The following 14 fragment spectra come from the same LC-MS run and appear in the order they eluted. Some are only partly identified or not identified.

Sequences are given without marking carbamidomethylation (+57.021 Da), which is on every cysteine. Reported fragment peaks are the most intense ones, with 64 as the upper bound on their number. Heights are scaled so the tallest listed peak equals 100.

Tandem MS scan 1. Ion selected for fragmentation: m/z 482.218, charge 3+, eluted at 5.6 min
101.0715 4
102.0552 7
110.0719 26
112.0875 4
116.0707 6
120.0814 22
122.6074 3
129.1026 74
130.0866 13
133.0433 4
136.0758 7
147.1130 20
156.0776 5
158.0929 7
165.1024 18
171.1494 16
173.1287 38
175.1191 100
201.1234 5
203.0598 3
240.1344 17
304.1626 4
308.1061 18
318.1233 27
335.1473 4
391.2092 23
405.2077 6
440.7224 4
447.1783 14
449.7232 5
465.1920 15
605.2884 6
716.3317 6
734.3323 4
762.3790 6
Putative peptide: no reliable match

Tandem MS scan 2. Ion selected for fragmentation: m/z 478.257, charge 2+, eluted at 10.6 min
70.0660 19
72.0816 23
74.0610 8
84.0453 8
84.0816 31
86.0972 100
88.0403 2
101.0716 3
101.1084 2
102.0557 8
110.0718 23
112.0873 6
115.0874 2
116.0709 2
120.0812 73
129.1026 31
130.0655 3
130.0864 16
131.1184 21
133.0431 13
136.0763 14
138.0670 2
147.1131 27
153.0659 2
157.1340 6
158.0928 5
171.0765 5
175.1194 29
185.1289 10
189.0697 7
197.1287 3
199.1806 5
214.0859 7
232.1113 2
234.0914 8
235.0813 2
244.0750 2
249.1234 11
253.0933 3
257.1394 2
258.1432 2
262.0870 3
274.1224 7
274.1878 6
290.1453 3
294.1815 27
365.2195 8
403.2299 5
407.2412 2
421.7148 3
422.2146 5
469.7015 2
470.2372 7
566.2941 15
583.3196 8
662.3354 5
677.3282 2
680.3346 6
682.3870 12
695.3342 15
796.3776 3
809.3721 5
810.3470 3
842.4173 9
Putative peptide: none found

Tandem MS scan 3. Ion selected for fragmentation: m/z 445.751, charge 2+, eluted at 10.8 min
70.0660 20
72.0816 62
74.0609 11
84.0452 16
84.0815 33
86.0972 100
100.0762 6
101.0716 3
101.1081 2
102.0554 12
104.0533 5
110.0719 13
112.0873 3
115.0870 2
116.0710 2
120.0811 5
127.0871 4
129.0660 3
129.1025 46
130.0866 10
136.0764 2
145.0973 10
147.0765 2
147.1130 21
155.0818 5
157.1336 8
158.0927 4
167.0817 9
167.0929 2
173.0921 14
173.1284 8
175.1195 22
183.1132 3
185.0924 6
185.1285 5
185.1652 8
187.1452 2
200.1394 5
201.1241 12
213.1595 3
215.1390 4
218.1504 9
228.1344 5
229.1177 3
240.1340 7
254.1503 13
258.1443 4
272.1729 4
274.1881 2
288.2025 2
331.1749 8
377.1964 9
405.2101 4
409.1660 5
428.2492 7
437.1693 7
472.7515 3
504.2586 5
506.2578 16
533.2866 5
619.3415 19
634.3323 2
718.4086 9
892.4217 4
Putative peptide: ATVLTTER 0.90
Bonds covered: 5 of 7
Organism: Mus musculus
Order taken from the database: A1-T2, T6-E7
Assignments:
70.0660 20 unassigned
72.0816 62 immonium V
74.0609 11 immonium T
84.0452 16 immonium E-H2O
84.0815 33 unassigned
86.0972 100 immonium L/I
100.0762 6 unassigned
101.0716 3 unassigned
101.1081 2 unassigned
102.0554 12 immonium E
104.0533 5 unassigned
110.0719 13 unassigned
112.0873 3 immonium R-NH3
115.0870 2 unassigned
116.0710 2 unassigned
120.0811 5 unassigned
127.0871 4 unassigned
129.0660 3 unassigned
129.1025 46 unassigned
130.0866 10 unassigned
136.0764 2 unassigned
145.0973 10 a2
147.0765 2 unassigned
147.1130 21 unassigned
155.0818 5 b2-H2O
157.1336 8 unassigned
158.0927 4 y1-NH3
167.0817 9 unassigned
167.0929 2 unassigned
173.0921 14 b2
173.1284 8 int(TV-CO)
175.1195 22 y1
183.1132 3 int(TV-H2O)
185.0924 6 unassigned
185.1285 5 unassigned
185.1652 8 int(VL-CO)
187.1452 2 int(LT-CO)
200.1394 5 unassigned
201.1241 12 int(TV)
213.1595 3 int(VL)
215.1390 4 int(LT)
218.1504 9 unassigned
228.1344 5 unassigned
229.1177 3 unassigned
240.1340 7 unassigned
254.1503 13 b3-H2O
258.1443 4 unassigned
272.1729 4 unassigned
274.1881 2 unassigned
288.2025 2 unassigned
331.1749 8 unassigned
377.1964 9 unassigned
405.2101 4 y3
409.1660 5 unassigned
428.2492 7 unassigned
437.1693 7 unassigned
472.7515 3 unassigned
504.2586 5 unassigned
506.2578 16 y4
533.2866 5 unassigned
619.3415 19 y5
634.3323 2 unassigned
718.4086 9 y6
892.4217 4 unassigned
Another precursor seems to contribute: LAEKEETGVAMR, charge 3, m/z 445.23; its peaks: b2 185.1285; y3 377.1964; y5 533.2866; y6 634.3323; y8 892.4217

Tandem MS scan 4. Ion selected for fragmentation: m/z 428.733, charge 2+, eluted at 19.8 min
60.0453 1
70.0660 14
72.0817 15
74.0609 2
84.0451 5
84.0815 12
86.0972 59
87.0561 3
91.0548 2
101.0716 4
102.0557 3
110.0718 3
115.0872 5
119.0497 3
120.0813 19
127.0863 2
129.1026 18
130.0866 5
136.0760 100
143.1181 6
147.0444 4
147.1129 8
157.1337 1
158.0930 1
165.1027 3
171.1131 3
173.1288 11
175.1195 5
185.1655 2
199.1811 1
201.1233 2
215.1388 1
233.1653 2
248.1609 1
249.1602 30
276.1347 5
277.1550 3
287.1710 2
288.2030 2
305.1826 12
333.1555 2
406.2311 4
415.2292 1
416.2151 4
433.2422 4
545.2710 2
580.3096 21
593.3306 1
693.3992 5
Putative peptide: YIFTANK 0.95
Bonds covered: 4 of 6
Organism: Mus musculus
Order taken from the database: T4-N6
Assignments:
60.0453 1 unassigned
70.0660 14 unassigned
72.0817 15 unassigned
74.0609 2 immonium T
84.0451 5 unassigned
84.0815 12 immonium K-NH3
86.0972 59 immonium L/I
87.0561 3 immonium N
91.0548 2 unassigned
101.0716 4 unassigned
102.0557 3 unassigned
110.0718 3 unassigned
115.0872 5 unassigned
119.0497 3 unassigned
120.0813 19 immonium F
127.0863 2 unassigned
129.1026 18 y1-H2O
130.0866 5 y1-NH3
136.0760 100 immonium Y
143.1181 6 unassigned
147.0444 4 unassigned
147.1129 8 y1
157.1337 1 unassigned
158.0930 1 unassigned
165.1027 3 unassigned
171.1131 3 unassigned
173.1288 11 unassigned
175.1195 5 unassigned
185.1655 2 unassigned
199.1811 1 unassigned
201.1233 2 unassigned
215.1388 1 unassigned
233.1653 2 unassigned
248.1609 1 unassigned
249.1602 30 a2
276.1347 5 unassigned
277.1550 3 b2
287.1710 2 unassigned
288.2030 2 unassigned
305.1826 12 unassigned
333.1555 2 unassigned
406.2311 4 unassigned
415.2292 1 y4-H2O
416.2151 4 y4-NH3
433.2422 4 y4
545.2710 2 unassigned
580.3096 21 y5
593.3306 1 unassigned
693.3992 5 y6

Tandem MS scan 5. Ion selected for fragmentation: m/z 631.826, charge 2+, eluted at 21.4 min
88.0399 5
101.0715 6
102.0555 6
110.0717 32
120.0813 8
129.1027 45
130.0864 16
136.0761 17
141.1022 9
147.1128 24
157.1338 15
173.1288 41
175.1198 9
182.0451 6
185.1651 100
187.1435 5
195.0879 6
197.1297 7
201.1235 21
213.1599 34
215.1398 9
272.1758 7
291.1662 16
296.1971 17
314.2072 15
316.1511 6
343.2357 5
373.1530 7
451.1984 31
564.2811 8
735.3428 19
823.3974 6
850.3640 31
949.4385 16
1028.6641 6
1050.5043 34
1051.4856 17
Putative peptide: VITVDGNICSGK 0.99
Bonds covered: 8 of 11
Organism: Mus musculus
Order taken from the database: V1-I2, G6-N7, S10-G11
Assignments:
88.0399 5 immonium D
101.0715 6 unassigned
102.0555 6 unassigned
110.0717 32 unassigned
120.0813 8 unassigned
129.1027 45 y1-H2O
130.0864 16 y1-NH3
136.0761 17 unassigned
141.1022 9 unassigned
147.1128 24 y1
157.1338 15 unassigned
173.1288 41 int(TV-CO)
175.1198 9 unassigned
182.0451 6 unassigned
185.1651 100 a2
187.1435 5 int(IT-CO)
195.0879 6 unassigned
197.1297 7 int(IT-H2O)
201.1235 21 int(TV)
213.1599 34 b2
215.1398 9 int(IT)
272.1758 7 unassigned
291.1662 16 y3
296.1971 17 b3-H2O
314.2072 15 b3
316.1511 6 int(TVD)
343.2357 5 unassigned
373.1530 7 unassigned
451.1984 31 y4
564.2811 8 y5
735.3428 19 y7
823.3974 6 unassigned
850.3640 31 y8
949.4385 16 y9
1028.6641 6 unassigned
1050.5043 34 unassigned
1051.4856 17 unassigned

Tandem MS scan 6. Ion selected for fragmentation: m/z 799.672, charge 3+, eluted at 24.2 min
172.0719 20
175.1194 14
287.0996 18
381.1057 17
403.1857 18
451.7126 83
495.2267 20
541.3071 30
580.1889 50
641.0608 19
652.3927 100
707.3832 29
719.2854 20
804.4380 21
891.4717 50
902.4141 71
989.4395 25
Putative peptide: no peptide assigned

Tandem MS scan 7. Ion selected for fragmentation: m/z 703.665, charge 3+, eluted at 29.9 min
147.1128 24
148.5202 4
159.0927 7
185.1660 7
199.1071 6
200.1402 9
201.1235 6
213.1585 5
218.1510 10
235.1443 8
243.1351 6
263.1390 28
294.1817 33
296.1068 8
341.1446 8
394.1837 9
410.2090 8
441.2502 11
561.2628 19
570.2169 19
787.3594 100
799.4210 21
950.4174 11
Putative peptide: AKEVLEEISCYPENNDAK 0.90
Bonds covered: 7 of 17
Organism: Mus musculus
Order taken from the database: A1-K2, E3-E7, I8-C10, P12-E13, N14-D16
Assignments:
147.1128 24 y1
148.5202 4 unassigned
159.0927 7 unassigned
185.1660 7 int(VL-CO)
199.1071 6 unassigned
200.1402 9 b2
201.1235 6 y2-NH3
213.1585 5 int(VL)
218.1510 10 y2
235.1443 8 unassigned
243.1351 6 int(LE)
263.1390 28 unassigned
294.1817 33 unassigned
296.1068 8 unassigned
341.1446 8 int(PEN)
394.1837 9 y7^2+
410.2090 8 unassigned
441.2502 11 unassigned
561.2628 19 y5
570.2169 19 int(PENND)
787.3594 100 y7
799.4210 21 b7
950.4174 11 y8

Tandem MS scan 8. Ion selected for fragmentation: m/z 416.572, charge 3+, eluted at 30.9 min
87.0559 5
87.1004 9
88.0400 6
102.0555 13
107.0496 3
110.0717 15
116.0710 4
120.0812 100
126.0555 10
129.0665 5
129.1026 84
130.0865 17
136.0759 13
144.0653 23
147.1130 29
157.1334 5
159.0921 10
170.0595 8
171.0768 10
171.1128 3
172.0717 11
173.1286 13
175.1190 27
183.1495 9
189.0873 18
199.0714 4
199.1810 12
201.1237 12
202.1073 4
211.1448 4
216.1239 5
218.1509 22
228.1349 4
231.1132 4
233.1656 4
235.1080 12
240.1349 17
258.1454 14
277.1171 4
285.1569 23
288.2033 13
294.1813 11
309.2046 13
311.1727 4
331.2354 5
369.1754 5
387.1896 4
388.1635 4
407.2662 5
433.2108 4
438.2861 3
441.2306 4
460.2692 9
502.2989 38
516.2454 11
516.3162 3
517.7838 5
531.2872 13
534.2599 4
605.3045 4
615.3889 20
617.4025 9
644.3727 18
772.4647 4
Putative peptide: EKEFVLGNLAK 0.99
Bonds covered: 8 of 10
Organism: Mus musculus
Order taken from the database: E1-K2, G7-N8
Assignments:
87.0559 5 immonium N
87.1004 9 unassigned
88.0400 6 unassigned
102.0555 13 a1
107.0496 3 unassigned
110.0717 15 unassigned
116.0710 4 unassigned
120.0812 100 immonium F
126.0555 10 unassigned
129.0665 5 unassigned
129.1026 84 y1-H2O
130.0865 17 y1-NH3
136.0759 13 unassigned
144.0653 23 unassigned
147.1130 29 y1
157.1334 5 unassigned
159.0921 10 unassigned
170.0595 8 unassigned
171.0768 10 unassigned
171.1128 3 unassigned
172.0717 11 unassigned
173.1286 13 unassigned
175.1190 27 unassigned
183.1495 9 unassigned
189.0873 18 unassigned
199.0714 4 unassigned
199.1810 12 unassigned
201.1237 12 y2-NH3
202.1073 4 unassigned
211.1448 4 unassigned
216.1239 5 unassigned
218.1509 22 y2
228.1349 4 unassigned
231.1132 4 unassigned
233.1656 4 unassigned
235.1080 12 unassigned
240.1349 17 b2-H2O
258.1454 14 b2
277.1171 4 unassigned
285.1569 23 int(LGN)
288.2033 13 unassigned
294.1813 11 unassigned
309.2046 13 unassigned
311.1727 4 unassigned
331.2354 5 y3
369.1754 5 b3-H2O
387.1896 4 b3
388.1635 4 unassigned
407.2662 5 unassigned
433.2108 4 unassigned
438.2861 3 unassigned
441.2306 4 unassigned
460.2692 9 unassigned
502.2989 38 y5
516.2454 11 b4-H2O
516.3162 3 unassigned
517.7838 5 unassigned
531.2872 13 unassigned
534.2599 4 b4
605.3045 4 unassigned
615.3889 20 y6
617.4025 9 unassigned
644.3727 18 unassigned
772.4647 4 unassigned

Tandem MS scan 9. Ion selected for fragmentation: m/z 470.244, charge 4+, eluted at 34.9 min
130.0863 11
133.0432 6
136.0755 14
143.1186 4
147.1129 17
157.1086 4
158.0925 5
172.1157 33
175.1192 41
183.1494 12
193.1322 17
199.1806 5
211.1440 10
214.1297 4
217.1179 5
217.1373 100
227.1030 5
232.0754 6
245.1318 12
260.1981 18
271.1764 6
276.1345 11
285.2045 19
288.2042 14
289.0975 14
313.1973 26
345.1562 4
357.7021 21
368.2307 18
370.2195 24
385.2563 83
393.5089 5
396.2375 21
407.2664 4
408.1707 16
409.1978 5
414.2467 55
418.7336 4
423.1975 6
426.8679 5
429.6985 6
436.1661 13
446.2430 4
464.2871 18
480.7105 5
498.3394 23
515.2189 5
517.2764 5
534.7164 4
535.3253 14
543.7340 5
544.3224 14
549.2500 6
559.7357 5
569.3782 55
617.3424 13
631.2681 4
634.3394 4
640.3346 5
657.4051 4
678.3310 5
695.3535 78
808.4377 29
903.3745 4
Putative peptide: no confident match

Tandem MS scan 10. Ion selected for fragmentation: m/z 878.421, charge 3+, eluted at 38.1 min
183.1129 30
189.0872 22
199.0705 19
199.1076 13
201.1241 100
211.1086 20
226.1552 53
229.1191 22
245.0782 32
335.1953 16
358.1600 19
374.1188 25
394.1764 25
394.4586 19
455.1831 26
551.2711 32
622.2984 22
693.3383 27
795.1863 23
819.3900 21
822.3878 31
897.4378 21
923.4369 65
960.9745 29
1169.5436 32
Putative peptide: EVEDELGPKPQLEM(ox)VTEAATDTSK 0.90
Bonds covered: 9 of 23
Organism: Mus musculus
Order taken from the database: E1-V2, D4-E13, M14-V15, T20-D21, T22-K24
Assignments:
183.1129 30 unassigned
189.0872 22 int(TS)
199.0705 19 unassigned
199.1076 13 unassigned
201.1241 100 a2
211.1086 20 b2-H2O
226.1552 53 int(PK)
229.1191 22 b2
245.0782 32 int(ED)
335.1953 16 y3
358.1600 19 b3
374.1188 25 int(EDE)
394.1764 25 unassigned
394.4586 19 unassigned
455.1831 26 b4-H2O
551.2711 32 y5
622.2984 22 y6
693.3383 27 y7
795.1863 23 unassigned
819.3900 21 unassigned
822.3878 31 y8
897.4378 21 b16-H2O^2+
923.4369 65 y9
960.9745 29 unassigned
1169.5436 32 y11

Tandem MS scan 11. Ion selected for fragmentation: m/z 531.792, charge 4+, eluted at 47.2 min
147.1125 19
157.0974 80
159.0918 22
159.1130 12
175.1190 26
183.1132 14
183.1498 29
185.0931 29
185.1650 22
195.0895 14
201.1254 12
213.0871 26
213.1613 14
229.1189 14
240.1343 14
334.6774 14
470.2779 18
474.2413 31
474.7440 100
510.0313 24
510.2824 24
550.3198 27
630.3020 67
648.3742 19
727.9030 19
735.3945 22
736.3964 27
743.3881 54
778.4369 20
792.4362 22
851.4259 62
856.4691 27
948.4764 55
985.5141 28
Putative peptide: SPLDEKEKLVELLCHSVK 0.90
Bonds covered: 9 of 17
Organism: Mus musculus
Order taken from the database: L3-K6, E7-V10, H15-V17
Assignments:
147.1125 19 y1
157.0974 80 a2
159.0918 22 unassigned
159.1130 12 unassigned
175.1190 26 unassigned
183.1132 14 unassigned
183.1498 29 unassigned
185.0931 29 b2
185.1650 22 unassigned
195.0895 14 unassigned
201.1254 12 unassigned
213.0871 26 unassigned
213.1613 14 unassigned
229.1189 14 unassigned
240.1343 14 unassigned
334.6774 14 unassigned
470.2779 18 y4
474.2413 31 unassigned
474.7440 100 unassigned
510.0313 24 y17^4+
510.2824 24 y17^4+ M+1
550.3198 27 unassigned
630.3020 67 y5
648.3742 19 unassigned
727.9030 19 y12^2+
735.3945 22 unassigned
736.3964 27 unassigned
743.3881 54 y6
778.4369 20 unassigned
792.4362 22 unassigned
851.4259 62 unassigned
856.4691 27 y7
948.4764 55 unassigned
985.5141 28 y8

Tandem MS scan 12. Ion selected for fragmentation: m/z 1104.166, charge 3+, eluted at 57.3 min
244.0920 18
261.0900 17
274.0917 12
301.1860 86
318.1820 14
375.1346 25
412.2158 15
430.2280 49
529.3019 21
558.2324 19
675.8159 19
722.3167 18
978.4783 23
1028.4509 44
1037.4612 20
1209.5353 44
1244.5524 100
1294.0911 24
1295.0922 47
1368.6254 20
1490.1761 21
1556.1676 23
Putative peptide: unassigned

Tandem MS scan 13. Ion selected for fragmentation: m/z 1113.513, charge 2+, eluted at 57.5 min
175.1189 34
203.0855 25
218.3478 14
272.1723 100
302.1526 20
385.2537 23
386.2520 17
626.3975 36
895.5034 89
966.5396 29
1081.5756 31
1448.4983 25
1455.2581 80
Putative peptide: MAVFGFEM(ox)SEDAGPDGALLPR 0.90
Bonds covered: 9 of 20
Organism: Mus musculus
Order taken from the database: M1-A2, F4-E10, G13-D15, G16-L18
Assignments:
175.1189 34 y1
203.0855 25 b2
218.3478 14 unassigned
272.1723 100 y2
302.1526 20 b3
385.2537 23 y3
386.2520 17 unassigned
626.3975 36 y6
895.5034 89 y9
966.5396 29 y10
1081.5756 31 y11
1448.4983 25 unassigned
1455.2581 80 unassigned

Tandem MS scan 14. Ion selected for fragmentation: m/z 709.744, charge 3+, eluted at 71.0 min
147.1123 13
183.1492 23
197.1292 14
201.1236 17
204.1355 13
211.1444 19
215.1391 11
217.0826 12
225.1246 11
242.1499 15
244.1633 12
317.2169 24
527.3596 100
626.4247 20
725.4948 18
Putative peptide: LGAGYGLLSEAELQVVPIIGK 0.90
Bonds covered: 7 of 20
Organism: Mus musculus
Order taken from the database: L1-A3, G4-Q14, P17-I18
Assignments:
147.1123 13 y1
183.1492 23 int(PI-CO)
197.1292 14 int(VP)
201.1236 17 int(LS)
204.1355 13 y2
211.1444 19 int(PI)
215.1391 11 unassigned
217.0826 12 int(SE)
225.1246 11 unassigned
242.1499 15 b3
244.1633 12 unassigned
317.2169 24 y3
527.3596 100 y5
626.4247 20 y6
725.4948 18 y7

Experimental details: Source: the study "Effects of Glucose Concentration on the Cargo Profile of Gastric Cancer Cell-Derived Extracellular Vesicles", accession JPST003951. This sample is of Mus musculus origin. Recorded for this sample: strain: GAN-KP gastric cancer cells; material: extracellular vesicles from conditioned medium. Enzymatic digestion was performed using trypsin. The mass spectrometer was Q Exactive.